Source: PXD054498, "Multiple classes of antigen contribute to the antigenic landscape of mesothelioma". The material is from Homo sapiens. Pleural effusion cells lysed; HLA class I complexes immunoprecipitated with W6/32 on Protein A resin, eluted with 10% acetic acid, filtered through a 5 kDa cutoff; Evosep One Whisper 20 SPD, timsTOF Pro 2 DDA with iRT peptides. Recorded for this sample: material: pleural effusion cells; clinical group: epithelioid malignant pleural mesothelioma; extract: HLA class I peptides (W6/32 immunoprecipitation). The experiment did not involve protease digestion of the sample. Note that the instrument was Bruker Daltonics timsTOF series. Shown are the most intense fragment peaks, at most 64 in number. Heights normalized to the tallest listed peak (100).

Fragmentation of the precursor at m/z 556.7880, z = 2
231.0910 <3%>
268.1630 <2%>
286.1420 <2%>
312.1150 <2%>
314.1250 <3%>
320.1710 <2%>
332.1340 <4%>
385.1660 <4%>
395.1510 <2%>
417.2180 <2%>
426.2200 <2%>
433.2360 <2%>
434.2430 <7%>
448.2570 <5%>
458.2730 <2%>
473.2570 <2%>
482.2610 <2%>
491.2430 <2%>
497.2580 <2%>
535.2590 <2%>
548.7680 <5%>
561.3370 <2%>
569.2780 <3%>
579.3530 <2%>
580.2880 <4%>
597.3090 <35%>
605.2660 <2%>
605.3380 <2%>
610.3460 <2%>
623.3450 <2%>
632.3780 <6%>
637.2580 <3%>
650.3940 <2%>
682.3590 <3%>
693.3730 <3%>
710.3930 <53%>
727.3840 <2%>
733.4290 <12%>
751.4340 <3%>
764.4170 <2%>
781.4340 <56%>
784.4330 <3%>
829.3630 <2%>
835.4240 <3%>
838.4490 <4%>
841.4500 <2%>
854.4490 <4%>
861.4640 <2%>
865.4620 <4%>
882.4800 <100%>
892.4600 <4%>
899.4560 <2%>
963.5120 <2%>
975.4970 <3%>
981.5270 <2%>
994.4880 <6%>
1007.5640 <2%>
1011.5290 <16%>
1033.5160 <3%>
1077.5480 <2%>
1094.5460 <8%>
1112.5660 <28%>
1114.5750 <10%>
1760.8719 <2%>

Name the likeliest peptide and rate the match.
1) TETALYRKM (99%)

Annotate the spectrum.
| m/z | ion |
|---|---|
| 882.4800 | y7 |
| 781.4340 | y6 |
| 710.3930 | y5 |
| 597.3090 | y4 |
| 1112.5660 | parent |
| 1011.5290 | y8 |
| 434.2430 | y3 |
| 994.4880 | y8-NH3 |
| 448.2570 | internal YRK |
| 332.1340 | b3 |
| 865.4620 | y7-NH3 |
| 385.1660 | b4-H2O |
| 580.2880 | y4-NH3 |
| 231.0910 | b2 |
| 314.1250 | b3-H2O |
| 835.4240 | b7 |
| 693.3730 | y5-NH3 |
| 320.1710 | internal YR |
| 497.2580 | y8-H2O++ |
| 963.5120 | b8 |
| 433.2360 | y7-NH3++ |
| 561.3370 | internal LYRK |
| 482.2610 | b8++ |
| 764.4170 | y6-NH3 |
| 417.2180 | y3-NH3 |
| 473.2570 | b8-H2O++ |

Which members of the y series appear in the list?
y3, y4, y5, y6, y7 and y8.

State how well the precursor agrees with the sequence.
From the calculated m/z, 556.7921, an error of -7.3 ppm follows.